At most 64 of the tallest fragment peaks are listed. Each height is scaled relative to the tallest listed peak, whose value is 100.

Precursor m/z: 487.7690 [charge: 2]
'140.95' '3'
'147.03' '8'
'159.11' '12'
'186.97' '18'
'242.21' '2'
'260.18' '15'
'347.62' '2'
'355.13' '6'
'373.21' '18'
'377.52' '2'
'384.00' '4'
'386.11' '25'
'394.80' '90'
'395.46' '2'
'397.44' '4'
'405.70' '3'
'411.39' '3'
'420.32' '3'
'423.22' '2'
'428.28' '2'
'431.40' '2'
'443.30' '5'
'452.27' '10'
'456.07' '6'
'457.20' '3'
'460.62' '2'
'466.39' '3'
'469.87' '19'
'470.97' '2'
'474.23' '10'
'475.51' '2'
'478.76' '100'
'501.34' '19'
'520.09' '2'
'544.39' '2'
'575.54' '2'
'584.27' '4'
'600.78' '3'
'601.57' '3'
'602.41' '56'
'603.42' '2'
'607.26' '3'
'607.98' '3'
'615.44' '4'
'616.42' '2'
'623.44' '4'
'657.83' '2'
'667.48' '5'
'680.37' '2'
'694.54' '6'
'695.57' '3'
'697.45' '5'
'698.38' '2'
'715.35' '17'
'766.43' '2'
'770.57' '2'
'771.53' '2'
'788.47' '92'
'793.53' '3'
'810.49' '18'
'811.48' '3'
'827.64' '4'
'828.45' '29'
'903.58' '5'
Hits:
* ADWTQILK (prob. 0.99)
Molecular formula: C45H71N11O13; Mass error: +0.2 ppm; Share of listed intensity explained: 74%; Bonds covered: 6 of 7
Marked peaks: 147.03 -> y1; 186.97 -> b2; 242.21 -> y2-18; 260.18 -> y2; 355.13 -> b3-18; 373.21 -> b3 or y3; 394.80 -> y6^2; 452.27 -> y7^2; 474.23 -> b4; 478.76 -> p-18^2; 501.34 -> y4; 584.27 -> b5-18; 602.41 -> y5; 603.42 -> y5 13C; 715.35 -> b6; 771.53 -> y6-17; 788.47 -> y6; 810.49 -> b7-18; 828.45 -> b7; 903.58 -> y7

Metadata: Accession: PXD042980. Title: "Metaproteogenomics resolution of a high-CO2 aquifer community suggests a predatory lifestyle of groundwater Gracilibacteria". Recorded for this sample: organism: groundwater microbial community; material: filtered groundwater biomass; setting: high-CO2 cold-water geyser groundwater; extract: SDS protein extract, in-gel tryptic digest. Protease: trypsin. Fragmentation by CID; spectra measured on LTQ Orbitrap Elite. Fragment m/z values are accurate only to about 0.5.